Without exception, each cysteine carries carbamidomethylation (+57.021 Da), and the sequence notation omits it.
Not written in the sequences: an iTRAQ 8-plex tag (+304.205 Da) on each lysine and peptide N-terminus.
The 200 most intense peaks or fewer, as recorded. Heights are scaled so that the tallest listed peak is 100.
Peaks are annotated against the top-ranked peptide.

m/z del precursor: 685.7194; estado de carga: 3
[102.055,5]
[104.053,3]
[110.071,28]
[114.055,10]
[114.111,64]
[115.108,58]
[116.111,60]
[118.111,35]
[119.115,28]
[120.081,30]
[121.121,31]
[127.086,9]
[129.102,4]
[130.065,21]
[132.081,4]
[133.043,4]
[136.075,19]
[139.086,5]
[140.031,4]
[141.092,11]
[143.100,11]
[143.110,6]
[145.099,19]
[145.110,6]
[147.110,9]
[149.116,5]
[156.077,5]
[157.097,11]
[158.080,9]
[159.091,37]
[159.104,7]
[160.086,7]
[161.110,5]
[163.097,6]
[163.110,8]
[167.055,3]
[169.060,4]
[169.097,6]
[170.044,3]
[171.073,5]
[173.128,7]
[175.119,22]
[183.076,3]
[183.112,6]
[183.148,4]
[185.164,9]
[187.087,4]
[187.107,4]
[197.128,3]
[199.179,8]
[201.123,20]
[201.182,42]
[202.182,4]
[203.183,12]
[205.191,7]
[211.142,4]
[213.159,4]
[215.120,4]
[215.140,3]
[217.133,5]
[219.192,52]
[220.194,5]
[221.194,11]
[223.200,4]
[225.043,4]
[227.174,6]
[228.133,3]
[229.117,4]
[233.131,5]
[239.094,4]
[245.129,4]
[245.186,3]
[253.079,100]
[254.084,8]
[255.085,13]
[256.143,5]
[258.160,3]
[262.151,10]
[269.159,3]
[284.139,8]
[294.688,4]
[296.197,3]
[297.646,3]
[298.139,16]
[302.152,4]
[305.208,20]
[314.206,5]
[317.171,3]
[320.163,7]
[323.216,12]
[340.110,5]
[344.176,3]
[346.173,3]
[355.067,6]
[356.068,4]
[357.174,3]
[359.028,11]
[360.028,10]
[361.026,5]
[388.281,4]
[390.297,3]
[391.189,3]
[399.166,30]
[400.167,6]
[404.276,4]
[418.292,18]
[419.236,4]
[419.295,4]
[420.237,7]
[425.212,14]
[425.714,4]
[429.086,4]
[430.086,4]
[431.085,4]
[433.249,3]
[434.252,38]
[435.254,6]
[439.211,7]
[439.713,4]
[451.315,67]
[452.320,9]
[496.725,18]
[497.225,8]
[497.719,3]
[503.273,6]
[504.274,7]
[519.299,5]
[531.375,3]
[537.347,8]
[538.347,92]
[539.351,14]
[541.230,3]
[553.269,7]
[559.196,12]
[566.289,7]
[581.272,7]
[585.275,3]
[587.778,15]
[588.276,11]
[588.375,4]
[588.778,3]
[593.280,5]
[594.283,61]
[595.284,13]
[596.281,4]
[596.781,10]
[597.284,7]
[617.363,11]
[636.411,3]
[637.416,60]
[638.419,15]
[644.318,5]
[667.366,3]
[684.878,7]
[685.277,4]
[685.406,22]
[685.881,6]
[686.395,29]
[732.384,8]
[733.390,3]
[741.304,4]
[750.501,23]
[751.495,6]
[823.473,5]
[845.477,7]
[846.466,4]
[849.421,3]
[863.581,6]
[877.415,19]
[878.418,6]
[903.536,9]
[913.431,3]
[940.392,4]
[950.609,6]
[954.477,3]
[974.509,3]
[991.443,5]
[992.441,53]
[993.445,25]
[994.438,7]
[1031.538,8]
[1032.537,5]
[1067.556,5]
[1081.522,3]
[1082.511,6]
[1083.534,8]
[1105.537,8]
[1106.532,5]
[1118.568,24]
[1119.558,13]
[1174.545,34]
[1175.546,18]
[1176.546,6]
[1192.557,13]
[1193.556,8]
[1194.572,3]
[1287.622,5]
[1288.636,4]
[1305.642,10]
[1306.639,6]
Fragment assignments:
  102.055 imm E
  114.111 reporter
  115.108 reporter
  116.111 reporter
  118.111 reporter
  119.115 reporter
  121.121 reporter
  133.043 imm C(cam)
  159.091 imm W
  296.197 int(ISL-H2O)
  314.206 int(ISL)
  399.166 int(PWD)
  400.167 int(PWD) isotope
  434.252 b1
  435.254 b1 isotope
  451.315 y1
  452.320 y1 isotope
  538.347 y2
  539.351 y2 isotope
  559.196 int(CPWD)
  566.289 a2
  594.283 b2
  595.284 b2 isotope
  637.416 y3
  638.419 y3 isotope
  750.501 y4
  849.421 a4
  863.581 y5
  877.415 b4
  878.418 b4 isotope
  950.609 y6
  992.441 b5
  993.445 b5 isotope
  1105.537 b6
  1106.532 b6 isotope
  1174.545 b7-H2O
  1175.546 b7-H2O isotope
  1176.546 b7-H2O 2nd isotope
  1192.557 b7
  1193.556 b7 isotope
  1287.622 b8-H2O
  1288.636 b8-H2O isotope
  1305.642 b8
  1306.639 b8 isotope
Assignment: ECPWDISLLVSK
Assignment confidence: 99%
Elemental formula: C79[13C]14H151N21[15N]2O26S
Intensity explained: 44%
Bond coverage: 10 of 11
Source protein: Collagen alpha-1(XVI) chain (C7M84_023330, A0A3R7PV40)
Protein's organism: Penaeus vannamei
Observed mass: 2054.136 Da

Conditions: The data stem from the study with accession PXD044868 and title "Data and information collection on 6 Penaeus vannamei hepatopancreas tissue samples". Source species: Penaeus vannamei. Recorded for this sample: material: hepatopancreas; treatment: white spot syndrome virus infection; time: 12 h post infection. Protease for the digest: trypsin. Spectra from Q Exactive HF.